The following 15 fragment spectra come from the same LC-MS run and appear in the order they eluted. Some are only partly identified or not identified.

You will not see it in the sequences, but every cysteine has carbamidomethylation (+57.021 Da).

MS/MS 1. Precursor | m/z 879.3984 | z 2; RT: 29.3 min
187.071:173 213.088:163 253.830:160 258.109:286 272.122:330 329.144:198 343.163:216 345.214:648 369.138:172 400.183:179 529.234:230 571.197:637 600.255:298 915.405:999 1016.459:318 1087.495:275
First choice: no confident match
Neutral mass: 1756.782 Da

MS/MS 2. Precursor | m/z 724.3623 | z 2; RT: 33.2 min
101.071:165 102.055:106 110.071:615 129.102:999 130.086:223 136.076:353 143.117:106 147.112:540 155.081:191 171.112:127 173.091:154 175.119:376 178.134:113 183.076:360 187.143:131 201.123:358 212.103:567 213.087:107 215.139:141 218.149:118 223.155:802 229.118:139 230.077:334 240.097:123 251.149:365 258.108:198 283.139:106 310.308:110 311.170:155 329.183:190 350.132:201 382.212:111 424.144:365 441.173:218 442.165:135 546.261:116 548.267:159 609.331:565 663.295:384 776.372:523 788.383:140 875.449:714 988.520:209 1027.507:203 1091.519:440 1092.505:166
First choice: no reliable match
Neutral mass: 1446.710 Da

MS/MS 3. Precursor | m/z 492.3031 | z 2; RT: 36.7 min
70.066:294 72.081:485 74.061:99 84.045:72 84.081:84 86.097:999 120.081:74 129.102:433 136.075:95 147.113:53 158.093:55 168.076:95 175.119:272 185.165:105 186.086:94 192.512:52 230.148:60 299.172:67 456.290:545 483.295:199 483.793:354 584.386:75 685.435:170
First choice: unknown
Neutral mass: 982.592 Da

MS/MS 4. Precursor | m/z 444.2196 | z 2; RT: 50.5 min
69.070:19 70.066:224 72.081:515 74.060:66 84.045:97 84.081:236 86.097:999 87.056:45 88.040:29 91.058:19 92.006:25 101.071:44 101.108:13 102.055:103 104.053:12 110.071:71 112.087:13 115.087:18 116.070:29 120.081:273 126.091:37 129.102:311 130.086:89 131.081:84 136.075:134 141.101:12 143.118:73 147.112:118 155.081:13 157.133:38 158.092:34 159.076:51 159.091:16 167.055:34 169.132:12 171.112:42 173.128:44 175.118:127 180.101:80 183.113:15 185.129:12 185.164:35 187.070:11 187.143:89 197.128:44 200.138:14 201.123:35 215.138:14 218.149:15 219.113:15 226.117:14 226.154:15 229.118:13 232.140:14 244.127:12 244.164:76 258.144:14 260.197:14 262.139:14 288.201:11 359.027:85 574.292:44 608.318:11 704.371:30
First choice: not identified
Neutral mass: 886.425 Da

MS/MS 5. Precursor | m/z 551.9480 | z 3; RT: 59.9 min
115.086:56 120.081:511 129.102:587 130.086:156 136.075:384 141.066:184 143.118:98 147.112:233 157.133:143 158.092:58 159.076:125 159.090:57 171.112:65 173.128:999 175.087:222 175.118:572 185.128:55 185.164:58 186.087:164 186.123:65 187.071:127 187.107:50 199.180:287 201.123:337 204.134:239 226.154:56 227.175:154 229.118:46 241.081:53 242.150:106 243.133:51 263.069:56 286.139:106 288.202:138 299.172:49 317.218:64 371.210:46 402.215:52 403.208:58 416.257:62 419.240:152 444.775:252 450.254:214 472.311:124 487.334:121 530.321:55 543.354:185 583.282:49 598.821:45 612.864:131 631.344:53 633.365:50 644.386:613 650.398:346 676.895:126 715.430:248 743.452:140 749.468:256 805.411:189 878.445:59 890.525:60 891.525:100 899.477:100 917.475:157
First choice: TVEEGTM(ox)FVPKPFR
Match probability: 0.90
Other contenders: none
Molecular formula: C75H116N18O22S
Neutral mass: 1652.822 Da
Fragment matches:
y1	175.118
y3	419.240
y5	644.386
y6	743.452
y7	890.525
b2	201.123
y1-NH3	158.092
y3-NH3	402.215
a2	173.128
imm(F)	120.081

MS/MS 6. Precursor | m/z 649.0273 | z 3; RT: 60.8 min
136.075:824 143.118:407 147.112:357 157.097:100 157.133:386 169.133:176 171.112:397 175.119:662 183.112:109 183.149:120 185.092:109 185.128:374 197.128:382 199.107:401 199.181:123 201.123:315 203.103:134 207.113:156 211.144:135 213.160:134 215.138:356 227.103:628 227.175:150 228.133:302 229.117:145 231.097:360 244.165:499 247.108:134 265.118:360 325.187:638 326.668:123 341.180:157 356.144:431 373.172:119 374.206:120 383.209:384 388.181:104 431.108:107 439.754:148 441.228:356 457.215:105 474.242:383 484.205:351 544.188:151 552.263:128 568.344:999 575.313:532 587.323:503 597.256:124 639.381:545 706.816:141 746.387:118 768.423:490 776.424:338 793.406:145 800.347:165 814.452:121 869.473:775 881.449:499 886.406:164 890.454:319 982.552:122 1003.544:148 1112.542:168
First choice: no peptide assigned
Neutral mass: 1944.060 Da

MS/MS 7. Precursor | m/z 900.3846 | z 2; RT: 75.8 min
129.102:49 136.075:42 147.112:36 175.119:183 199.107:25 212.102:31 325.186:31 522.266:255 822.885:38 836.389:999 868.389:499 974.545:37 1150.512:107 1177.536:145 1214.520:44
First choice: unassigned
Neutral mass: 1798.755 Da

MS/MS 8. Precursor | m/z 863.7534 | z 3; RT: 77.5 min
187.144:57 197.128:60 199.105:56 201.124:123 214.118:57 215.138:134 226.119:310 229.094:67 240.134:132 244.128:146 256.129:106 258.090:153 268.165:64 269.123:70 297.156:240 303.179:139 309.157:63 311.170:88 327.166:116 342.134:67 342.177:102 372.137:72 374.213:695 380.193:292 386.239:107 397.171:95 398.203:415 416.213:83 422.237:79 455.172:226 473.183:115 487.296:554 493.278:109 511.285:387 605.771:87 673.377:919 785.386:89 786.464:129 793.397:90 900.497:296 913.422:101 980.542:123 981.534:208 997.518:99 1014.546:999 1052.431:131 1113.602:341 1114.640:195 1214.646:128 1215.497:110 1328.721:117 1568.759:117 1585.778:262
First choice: no reliable match
Neutral mass: 2588.238 Da

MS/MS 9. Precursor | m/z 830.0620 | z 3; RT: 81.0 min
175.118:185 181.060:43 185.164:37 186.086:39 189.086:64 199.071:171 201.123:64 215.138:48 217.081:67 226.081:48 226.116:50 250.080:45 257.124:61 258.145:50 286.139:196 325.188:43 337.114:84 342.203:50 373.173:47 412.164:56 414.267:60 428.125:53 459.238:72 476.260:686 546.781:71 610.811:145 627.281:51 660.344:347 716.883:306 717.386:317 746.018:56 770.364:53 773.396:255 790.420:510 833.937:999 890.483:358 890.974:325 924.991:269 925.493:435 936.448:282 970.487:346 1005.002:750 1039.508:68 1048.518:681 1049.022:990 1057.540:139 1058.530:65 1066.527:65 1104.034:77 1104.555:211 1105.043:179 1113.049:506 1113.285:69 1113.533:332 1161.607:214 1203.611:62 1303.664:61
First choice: unassigned
Neutral mass: 2487.164 Da

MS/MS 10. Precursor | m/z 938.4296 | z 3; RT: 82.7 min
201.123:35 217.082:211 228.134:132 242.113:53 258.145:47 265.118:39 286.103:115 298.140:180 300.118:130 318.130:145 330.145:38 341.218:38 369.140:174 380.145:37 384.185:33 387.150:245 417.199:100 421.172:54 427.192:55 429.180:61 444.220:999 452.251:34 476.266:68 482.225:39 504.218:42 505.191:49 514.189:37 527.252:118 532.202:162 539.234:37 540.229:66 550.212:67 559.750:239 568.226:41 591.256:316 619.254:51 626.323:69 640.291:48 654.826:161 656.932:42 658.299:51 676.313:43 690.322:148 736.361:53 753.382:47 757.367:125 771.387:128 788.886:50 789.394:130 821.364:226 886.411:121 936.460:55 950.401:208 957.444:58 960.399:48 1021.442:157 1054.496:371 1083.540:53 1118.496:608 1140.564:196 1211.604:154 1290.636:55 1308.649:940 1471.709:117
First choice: TTDVTGTIVQFTGDDGSPAEMVM(ox)PGDR
Match probability: 0.90
Other contenders: none
Molecular formula: C116H185N31O46S2
Neutral mass: 2812.267 Da
Fragment matches:
y4	444.220
y5	591.256
y6	690.322
y7	821.364
y8	950.401
y9	1021.442
y10	1118.496
y10++	559.750
b3	318.130
b4	417.199
b7	676.313
b8	789.394
y3-NH3	330.145
y4-NH3	427.192
y6-CH4SO	626.323
y7-CH4SO	757.367
y8-CH4SO	886.411
y9-CH4SO	957.444
y10-CH4SO	1054.496
b3-H2O	300.118
b7-H2O	658.299
b8-H2O	771.387
VT internal	201.123
VQ internal	228.134
GSP internal	242.113
VTG internal	258.145
PAE internal	298.140
IVQ internal	341.218
FTGD internal	421.172
PAEM internal	429.180
Likely interfering peptide: TDSTYPAGFMDTISIEK, 2+, precursor 938.43. Ions: b2 217.082, b5 568.226, y9 1083.540, y10 1140.564, y11 1211.604, y12 1308.649, y13 1471.709

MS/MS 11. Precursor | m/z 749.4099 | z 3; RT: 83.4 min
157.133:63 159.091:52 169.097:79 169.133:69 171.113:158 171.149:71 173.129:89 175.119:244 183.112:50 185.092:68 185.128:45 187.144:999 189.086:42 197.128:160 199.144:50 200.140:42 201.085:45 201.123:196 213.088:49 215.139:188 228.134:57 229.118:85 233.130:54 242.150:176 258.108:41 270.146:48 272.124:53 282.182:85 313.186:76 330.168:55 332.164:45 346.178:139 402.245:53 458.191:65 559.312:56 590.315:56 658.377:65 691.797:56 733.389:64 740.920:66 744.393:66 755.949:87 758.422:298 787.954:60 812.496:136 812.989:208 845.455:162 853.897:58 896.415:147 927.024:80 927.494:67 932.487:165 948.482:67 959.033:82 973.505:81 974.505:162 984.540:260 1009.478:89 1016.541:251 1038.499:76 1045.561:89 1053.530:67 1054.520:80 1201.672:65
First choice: no reliable match
Neutral mass: 2245.208 Da

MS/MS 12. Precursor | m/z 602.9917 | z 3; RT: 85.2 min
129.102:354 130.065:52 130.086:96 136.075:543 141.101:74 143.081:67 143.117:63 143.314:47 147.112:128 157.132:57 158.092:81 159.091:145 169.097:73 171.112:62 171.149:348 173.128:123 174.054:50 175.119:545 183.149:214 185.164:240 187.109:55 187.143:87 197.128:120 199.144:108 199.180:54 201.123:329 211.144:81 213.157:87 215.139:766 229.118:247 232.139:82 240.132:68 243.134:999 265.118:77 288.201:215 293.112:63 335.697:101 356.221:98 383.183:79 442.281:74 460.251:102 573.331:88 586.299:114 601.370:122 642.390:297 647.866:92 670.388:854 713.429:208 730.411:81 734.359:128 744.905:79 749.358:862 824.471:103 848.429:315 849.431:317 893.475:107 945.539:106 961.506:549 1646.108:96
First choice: LPDVAGGDAVEIPLVEGR
Match probability: 0.90
Other contenders: none
Molecular formula: C79H131N21O27
Neutral mass: 1805.953 Da
Fragment matches:
y1	175.119
y2	232.139
y4	460.251
y5	573.331
y6	670.388
y6++	335.697
b2	211.144
y1-NH3	158.092
a2	183.149

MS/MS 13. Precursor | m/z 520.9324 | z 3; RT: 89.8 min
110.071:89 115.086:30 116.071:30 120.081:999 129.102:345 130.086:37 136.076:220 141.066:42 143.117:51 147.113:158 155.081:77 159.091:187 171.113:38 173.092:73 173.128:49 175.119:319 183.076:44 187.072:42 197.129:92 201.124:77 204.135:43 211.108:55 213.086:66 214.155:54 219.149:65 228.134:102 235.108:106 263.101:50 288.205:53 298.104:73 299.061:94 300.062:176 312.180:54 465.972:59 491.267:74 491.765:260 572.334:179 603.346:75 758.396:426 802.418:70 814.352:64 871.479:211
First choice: none found
Neutral mass: 1559.775 Da

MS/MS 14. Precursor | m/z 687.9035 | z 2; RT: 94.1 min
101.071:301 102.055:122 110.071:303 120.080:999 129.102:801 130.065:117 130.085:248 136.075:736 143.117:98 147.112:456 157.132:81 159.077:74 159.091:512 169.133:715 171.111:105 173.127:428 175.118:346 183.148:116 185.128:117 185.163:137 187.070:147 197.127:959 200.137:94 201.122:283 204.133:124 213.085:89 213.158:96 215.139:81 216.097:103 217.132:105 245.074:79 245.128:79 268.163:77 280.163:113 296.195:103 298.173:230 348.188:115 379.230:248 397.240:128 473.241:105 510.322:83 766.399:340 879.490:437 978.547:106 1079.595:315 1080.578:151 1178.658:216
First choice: none found
Neutral mass: 1373.792 Da

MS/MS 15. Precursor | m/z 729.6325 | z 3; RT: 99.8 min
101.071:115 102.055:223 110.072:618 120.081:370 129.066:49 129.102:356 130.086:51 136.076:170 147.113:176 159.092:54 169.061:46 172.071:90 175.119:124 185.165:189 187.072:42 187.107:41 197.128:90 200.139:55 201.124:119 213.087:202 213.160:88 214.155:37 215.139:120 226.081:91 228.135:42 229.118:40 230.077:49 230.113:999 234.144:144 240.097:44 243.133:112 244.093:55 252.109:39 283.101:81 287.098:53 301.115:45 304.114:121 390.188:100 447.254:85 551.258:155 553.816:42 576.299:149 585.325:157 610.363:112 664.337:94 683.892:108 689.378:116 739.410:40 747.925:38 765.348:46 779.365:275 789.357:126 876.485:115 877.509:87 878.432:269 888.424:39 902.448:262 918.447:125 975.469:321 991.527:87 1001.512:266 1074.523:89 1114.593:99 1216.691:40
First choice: unknown
Neutral mass: 2185.876 Da
A peptide near this m/z would explain some peaks: STDIKDEIVLVGNDIENVSK, 3+, precursor 730.05. Ions: y1 147.113, y2 234.144, b3 304.114, y4 447.254, y5 576.299, y6 689.378, b7 789.357, b8 902.448, y8 918.447, y9 975.469, b9 1001.512, b10 1114.593

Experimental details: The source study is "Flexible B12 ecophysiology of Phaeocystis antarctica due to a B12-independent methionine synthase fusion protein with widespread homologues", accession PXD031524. Sample origin: Phaeocystis antarctica. Proteolytic enzyme: trypsin. Note that the instrument was Q Exactive.